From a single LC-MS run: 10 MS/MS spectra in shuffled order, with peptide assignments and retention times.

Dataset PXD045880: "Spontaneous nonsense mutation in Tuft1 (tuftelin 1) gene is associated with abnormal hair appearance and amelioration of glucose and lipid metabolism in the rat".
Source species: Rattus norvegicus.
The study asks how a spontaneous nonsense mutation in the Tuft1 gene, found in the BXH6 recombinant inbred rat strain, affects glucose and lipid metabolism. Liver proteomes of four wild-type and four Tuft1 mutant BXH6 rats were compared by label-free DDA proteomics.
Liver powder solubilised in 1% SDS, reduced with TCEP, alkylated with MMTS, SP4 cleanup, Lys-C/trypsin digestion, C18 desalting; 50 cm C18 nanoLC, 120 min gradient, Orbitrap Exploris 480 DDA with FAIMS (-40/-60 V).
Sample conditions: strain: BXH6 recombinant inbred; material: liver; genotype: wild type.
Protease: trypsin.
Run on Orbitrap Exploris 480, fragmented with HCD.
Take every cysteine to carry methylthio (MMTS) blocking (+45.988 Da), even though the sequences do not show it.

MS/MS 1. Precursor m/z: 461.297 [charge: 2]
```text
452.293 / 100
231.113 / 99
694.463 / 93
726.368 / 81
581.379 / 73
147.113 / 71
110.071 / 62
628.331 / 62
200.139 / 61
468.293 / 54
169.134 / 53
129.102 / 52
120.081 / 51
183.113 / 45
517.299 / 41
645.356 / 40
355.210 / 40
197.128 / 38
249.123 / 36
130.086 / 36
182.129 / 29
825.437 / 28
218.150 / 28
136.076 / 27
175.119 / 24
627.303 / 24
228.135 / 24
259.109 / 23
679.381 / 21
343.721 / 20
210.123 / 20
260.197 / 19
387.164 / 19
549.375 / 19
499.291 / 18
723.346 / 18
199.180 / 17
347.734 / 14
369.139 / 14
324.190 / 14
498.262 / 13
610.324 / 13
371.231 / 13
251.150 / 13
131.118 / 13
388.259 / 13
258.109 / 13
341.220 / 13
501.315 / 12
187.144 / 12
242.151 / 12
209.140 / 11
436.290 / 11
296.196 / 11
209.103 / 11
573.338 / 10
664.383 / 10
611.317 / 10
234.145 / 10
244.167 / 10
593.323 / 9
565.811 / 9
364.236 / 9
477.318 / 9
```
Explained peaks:
- 110.071: immonium H
- 129.102: y1-H2O
- 130.086: y1-NH3
- 147.113: y1
- 200.139: a2
- 209.103: HA internal
- 210.123: b2-H2O
- 218.150: y2
- 228.135: b2
- 251.150: LH internal
- 324.190: b3-NH3
- 341.220: b3
- 343.721: b6-H2O 2+
- 347.734: y6 2+
- 355.210: y3
- 364.236: LLH internal
- 436.290: b4-H2O
- 452.293: p-H2O 2+
- 468.293: y4
- 477.318: ILLH internal
- 549.375: b5-H2O
- 581.379: y5
- 694.463: y6
Candidate: QVILLHAK (confidence 99%)
RT: 32.5 min

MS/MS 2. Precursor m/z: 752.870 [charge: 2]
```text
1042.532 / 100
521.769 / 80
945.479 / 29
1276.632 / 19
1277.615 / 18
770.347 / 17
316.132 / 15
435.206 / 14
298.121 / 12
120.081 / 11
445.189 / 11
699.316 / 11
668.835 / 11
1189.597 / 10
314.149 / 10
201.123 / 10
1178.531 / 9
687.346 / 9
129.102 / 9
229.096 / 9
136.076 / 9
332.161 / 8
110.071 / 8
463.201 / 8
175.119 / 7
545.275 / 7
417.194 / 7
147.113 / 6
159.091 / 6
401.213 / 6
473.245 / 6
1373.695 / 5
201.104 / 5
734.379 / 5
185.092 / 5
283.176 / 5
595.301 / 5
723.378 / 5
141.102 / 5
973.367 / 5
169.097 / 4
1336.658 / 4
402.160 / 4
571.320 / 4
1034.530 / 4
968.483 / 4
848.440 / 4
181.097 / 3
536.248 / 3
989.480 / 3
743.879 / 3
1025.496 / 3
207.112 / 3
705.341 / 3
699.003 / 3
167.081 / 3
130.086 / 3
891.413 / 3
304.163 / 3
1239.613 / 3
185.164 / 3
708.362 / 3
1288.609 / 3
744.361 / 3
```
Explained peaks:
- 120.081: immonium F
- 136.076: immonium Y
- 167.081: PS-H2O internal
- 175.119: y1
- 185.092: PS internal
- 201.104: a2
- 298.121: b3-H2O
- 304.163: y2
- 314.149: PSF-H2O internal
- 316.132: b3
- 332.161: PSF internal
- 401.213: y3
- 435.206: a4
- 445.189: b4-H2O
- 463.201: b4
- 473.245: y8 2+
- 521.769: y9 2+
- 545.275: PNYGL internal
- 571.320: y5
- 595.301: y10 2+
- 687.346: y12 2+
- 734.379: y6
- 744.361: p-NH3 2+
- 945.479: y8
- 1025.496: y9-NH3
- 1042.532: y9
- 1189.597: y10
- 1276.632: y11
- 1373.695: y12
Candidate: MPSFPPNYGLPER (confidence 99%)
RT: 79.5 min

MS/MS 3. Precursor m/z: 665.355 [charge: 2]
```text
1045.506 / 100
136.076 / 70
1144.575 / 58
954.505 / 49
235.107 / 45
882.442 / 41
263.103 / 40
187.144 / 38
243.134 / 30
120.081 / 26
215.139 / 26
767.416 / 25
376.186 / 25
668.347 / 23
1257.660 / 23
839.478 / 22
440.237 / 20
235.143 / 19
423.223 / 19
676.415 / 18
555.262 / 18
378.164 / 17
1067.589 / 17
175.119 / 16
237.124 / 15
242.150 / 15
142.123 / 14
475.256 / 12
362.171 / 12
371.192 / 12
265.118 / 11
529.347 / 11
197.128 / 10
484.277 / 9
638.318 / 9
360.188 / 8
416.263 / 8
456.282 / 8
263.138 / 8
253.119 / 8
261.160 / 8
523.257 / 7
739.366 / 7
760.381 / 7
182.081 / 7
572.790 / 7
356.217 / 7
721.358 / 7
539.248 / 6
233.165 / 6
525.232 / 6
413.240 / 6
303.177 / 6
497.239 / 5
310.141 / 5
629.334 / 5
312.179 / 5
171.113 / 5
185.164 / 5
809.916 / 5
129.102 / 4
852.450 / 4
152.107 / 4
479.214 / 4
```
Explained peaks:
- 120.081: immonium F
- 136.076: immonium Y
- 175.119: y1
- 235.107: a2
- 263.103: b2
- 303.177: y2
- 376.186: b3
- 416.263: y3
- 529.347: y4
- 539.248: FIDY internal
- 676.415: y5
- 839.478: y6
- 954.505: y7
- 1067.589: y8
Candidate: DFIDYFLIQR (confidence 90%)
RT: 124.2 min

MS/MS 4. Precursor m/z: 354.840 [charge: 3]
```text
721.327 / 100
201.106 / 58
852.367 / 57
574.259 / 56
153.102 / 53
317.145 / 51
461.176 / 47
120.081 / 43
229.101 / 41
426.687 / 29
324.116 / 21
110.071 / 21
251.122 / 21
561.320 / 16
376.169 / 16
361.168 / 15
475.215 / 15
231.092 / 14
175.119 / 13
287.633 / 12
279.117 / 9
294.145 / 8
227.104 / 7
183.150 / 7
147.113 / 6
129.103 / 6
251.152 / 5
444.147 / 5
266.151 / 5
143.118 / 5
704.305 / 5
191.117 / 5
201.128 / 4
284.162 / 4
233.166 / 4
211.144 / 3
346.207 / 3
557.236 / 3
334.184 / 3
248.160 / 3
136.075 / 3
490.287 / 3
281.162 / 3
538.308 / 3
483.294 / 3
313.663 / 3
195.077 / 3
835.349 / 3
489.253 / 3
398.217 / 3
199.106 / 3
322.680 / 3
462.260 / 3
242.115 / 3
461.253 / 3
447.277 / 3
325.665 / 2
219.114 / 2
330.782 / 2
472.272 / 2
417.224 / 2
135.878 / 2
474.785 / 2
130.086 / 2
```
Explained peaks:
- 110.071: immonium H
- 120.081: immonium F
- 175.119: y1
- 183.150: a2
- 201.106: PM-CO internal
- 211.144: b2
- 229.101: PM internal
- 231.092: y3 2+
- 251.152: LH internal
- 279.117: y4-NH3 2+
- 287.633: y4 2+
- 317.145: y7 3+
- 324.116: y2
- 361.168: y5 2+
- 376.169: PMF internal
- 398.217: FLH internal
- 426.687: y6 2+
- 444.147: y3-NH3
- 461.176: y3
- 475.215: y7 2+
- 489.253: b4
- 557.236: y4-NH3
- 574.259: y4
- 704.305: y5-NH3
- 721.327: y5
- 835.349: y6-NH3
- 852.367: y6
Candidate: LPMFLHCR (confidence 99%)
RT: 71.3 min

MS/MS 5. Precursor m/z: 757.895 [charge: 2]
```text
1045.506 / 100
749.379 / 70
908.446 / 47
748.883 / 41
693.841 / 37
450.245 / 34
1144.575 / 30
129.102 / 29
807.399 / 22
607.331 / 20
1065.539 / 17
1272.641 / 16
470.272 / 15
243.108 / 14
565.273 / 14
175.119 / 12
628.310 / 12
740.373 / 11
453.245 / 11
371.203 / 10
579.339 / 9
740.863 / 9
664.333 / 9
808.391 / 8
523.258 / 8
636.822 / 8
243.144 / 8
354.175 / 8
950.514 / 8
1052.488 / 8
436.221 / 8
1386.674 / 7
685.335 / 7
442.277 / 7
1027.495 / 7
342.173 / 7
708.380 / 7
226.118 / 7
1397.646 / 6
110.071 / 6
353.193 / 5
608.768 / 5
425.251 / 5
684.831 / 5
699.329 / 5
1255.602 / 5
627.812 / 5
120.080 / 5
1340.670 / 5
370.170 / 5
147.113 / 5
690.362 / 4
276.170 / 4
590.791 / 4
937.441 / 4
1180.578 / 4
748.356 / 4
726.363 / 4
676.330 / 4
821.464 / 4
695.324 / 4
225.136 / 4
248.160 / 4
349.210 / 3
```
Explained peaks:
- 110.071: immonium H
- 120.080: immonium F
- 175.119: y1
- 225.136: b2-H2O
- 226.118: b2-NH3
- 243.108: NQ internal
- 243.144: b2
- 353.193: b3-H2O
- 354.175: b3-NH3
- 371.203: b3
- 442.277: a4
- 450.245: y3
- 453.245: b4-NH3
- 470.272: b4
- 523.258: y8 2+
- 565.273: y4
- 579.339: a5
- 607.331: b5
- 627.812: y10-H2O 2+
- 628.310: y10-NH3 2+
- 636.822: y10 2+
- 684.831: y11-H2O 2+
- 685.335: y11-NH3 2+
- 690.362: b6-H2O
- 693.841: y11 2+
- 708.380: b6
- 748.883: p-H2O 2+
- 749.379: p-NH3 2+
- 807.399: y6
- 821.464: b7
- 908.446: y7
- 950.514: b8
- 1027.495: y8-H2O
- 1045.506: y8
- 1065.539: b9
- 1144.575: y9
- 1255.602: y10-NH3
- 1272.641: y10
- 1340.670: b11
- 1386.674: y11
Candidate: KNQVHTLEDFQR (confidence 99%)
RT: 29.9 min

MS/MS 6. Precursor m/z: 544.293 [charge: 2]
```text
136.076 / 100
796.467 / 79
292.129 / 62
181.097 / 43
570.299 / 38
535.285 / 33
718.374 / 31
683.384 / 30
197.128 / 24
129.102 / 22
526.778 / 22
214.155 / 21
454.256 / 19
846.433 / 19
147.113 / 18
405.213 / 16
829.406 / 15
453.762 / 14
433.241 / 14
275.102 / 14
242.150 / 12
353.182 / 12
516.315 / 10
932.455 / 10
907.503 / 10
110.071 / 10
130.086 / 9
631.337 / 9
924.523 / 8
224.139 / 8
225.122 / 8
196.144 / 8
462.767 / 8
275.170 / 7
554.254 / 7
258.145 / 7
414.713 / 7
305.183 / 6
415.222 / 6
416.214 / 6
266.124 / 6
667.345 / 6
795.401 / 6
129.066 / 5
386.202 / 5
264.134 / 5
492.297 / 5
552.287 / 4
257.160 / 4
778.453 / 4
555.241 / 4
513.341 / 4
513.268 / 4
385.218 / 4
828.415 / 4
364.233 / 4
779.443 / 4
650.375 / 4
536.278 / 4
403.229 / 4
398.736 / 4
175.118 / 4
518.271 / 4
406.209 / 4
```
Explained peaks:
- 129.102: y1-H2O
- 130.086: y1-NH3
- 147.113: y1
- 214.155: a2
- 224.139: b2-H2O
- 225.122: b2-NH3
- 242.150: b2
- 257.160: y2-H2O
- 258.145: y2-NH3
- 275.170: y2
- 353.182: b3-NH3
- 385.218: y3-H2O
- 386.202: y3-NH3
- 403.229: y3
- 414.713: y7-H2O 2+
- 516.315: y4
- 535.285: p-H2O 2+
- 554.254: b5-H2O
- 555.241: b5-NH3
- 631.337: y5
- 667.345: b6-H2O
- 718.374: y6
- 795.401: b7-H2O
- 828.415: y7-H2O
- 829.406: y7-NH3
- 846.433: y7
Candidate: QLQSDLQQK (confidence 99%)
RT: 26.3 min

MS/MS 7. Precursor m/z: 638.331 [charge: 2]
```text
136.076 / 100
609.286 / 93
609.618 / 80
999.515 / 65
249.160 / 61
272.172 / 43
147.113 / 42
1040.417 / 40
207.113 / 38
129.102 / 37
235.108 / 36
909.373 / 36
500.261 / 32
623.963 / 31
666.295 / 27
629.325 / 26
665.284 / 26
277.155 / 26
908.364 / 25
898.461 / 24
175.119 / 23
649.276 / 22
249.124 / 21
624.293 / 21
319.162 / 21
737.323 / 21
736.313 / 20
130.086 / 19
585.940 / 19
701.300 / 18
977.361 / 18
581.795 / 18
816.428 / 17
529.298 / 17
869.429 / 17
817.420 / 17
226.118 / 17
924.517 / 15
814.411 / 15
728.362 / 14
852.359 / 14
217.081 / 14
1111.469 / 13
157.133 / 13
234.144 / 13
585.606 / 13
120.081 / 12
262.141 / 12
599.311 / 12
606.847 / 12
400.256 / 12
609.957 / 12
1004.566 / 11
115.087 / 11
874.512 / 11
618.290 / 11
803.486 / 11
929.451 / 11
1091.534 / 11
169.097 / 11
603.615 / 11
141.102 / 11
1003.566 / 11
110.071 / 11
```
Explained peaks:
- 110.071: immonium H
- 129.102: y1-H2O
- 130.086: y1-NH3
- 136.076: immonium Y
- 147.113: y1
- 234.144: y2
- 249.160: a2
- 277.155: b2
- 500.261: y9 2+
- 581.795: y10 2+
- 599.311: y5
- 629.325: p-H2O 2+
- 728.362: y6
- 814.411: b7
- 898.461: y8
- 929.451: b8
- 999.515: y9
Candidate: LYTGLEHDLSK (confidence 99%)
RT: 45.0 min

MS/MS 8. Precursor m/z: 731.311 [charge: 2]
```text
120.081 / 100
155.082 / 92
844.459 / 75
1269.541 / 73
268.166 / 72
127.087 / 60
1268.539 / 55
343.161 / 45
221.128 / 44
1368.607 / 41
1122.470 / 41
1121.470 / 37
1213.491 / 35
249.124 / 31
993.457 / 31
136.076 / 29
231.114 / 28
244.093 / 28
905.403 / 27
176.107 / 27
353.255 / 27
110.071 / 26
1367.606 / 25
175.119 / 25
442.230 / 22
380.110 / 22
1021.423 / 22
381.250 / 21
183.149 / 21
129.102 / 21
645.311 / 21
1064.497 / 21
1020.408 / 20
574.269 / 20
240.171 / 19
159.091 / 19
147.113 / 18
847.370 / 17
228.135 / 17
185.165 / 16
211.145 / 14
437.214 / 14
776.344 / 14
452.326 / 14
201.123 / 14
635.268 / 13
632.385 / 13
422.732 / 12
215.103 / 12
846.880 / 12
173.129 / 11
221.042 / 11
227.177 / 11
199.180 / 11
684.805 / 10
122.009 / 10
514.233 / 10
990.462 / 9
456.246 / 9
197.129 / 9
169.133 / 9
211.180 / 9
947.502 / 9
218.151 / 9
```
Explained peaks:
- 120.081: immonium F
- 129.102: y1-H2O
- 147.113: y1
- 201.123: y2-NH3
- 218.151: y2
- 221.128: a2
- 231.114: b2-H2O
- 249.124: b2
- 380.110: b3-H2O
- 422.732: y8 2+
- 514.233: PDGML internal
- 632.385: y6
- 844.459: y8
- 993.457: y9
- 1064.497: y10
- 1213.491: y11
Candidate: FTCACPDGMLLAK (confidence 99%)
RT: 108.4 min

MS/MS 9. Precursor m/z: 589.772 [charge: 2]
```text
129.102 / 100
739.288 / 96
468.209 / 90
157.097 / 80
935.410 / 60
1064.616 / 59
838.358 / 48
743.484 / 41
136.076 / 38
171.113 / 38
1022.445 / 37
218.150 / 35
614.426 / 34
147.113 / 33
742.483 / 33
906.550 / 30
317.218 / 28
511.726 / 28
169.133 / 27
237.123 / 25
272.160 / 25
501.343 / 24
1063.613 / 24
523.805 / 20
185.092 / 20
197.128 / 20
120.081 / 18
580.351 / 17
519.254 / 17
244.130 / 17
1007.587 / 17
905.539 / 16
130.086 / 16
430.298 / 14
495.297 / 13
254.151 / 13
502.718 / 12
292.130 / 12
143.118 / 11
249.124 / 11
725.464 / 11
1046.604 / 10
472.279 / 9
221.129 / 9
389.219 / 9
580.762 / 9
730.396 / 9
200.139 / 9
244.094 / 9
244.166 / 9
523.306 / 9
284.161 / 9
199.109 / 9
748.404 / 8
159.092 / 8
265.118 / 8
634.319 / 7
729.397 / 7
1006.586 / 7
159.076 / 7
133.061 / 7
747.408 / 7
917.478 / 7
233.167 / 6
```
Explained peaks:
- 129.102: a2
- 130.086: y1-NH3
- 147.113: y1
- 157.097: b2
- 159.092: immonium W
- 169.133: PV-CO internal
- 185.092: SP internal
- 197.128: PV internal
- 244.130: b3
- 284.161: VSP internal
- 468.209: y8 2+
- 502.718: y9-H2O 2+
- 511.726: y9 2+
- 519.254: y4
- 580.762: p-H2O 2+
- 739.288: y6
- 838.358: y7
- 935.410: y8
- 1022.445: y9
Candidate: GVSPVCAGWEK (confidence 99%)
Probable co-eluting peptide: IGTYQLAIVAK, charge 2, m/z 588.86; its peaks: b2 171.113, y2 218.150, b3 272.160, y3 317.218, y5 501.343, y6 614.426, y7 742.483, b7 747.408, y9 1006.586, y10 1063.613
RT: 68.7 min

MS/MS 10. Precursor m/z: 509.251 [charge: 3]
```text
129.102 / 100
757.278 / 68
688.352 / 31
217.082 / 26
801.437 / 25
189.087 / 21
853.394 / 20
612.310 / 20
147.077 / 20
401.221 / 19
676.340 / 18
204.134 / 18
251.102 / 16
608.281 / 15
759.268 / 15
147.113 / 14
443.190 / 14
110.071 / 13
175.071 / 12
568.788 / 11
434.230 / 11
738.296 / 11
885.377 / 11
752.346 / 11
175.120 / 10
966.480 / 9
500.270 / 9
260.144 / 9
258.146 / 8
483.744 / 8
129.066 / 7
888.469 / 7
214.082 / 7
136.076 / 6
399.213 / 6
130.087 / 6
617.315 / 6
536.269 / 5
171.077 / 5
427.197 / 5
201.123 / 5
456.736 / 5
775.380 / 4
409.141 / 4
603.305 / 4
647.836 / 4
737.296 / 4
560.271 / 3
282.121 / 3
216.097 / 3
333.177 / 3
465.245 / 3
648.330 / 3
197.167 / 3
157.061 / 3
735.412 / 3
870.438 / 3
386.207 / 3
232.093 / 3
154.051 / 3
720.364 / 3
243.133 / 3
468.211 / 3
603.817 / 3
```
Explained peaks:
- 110.071: immonium H
- 147.077: a2
- 157.061: b2-H2O
- 175.071: b2
- 175.120: y1
- 214.082: b3-H2O
- 216.097: SGA internal
- 232.093: b3
- 258.146: SGL internal
- 399.213: y3
- 427.197: y7 2+
- 483.744: y8 2+
- 536.269: y4
- 560.271: b7
- 568.788: y10 2+
- 603.305: y11-H2O 2+
- 612.310: y11 2+
- 647.836: y12 2+
- 676.340: y13 2+
- 752.346: y6
- 853.394: y7
- 966.480: y8
Candidate: SSGASGLLTSEHHSR (confidence 99%)
RT: 23.0 min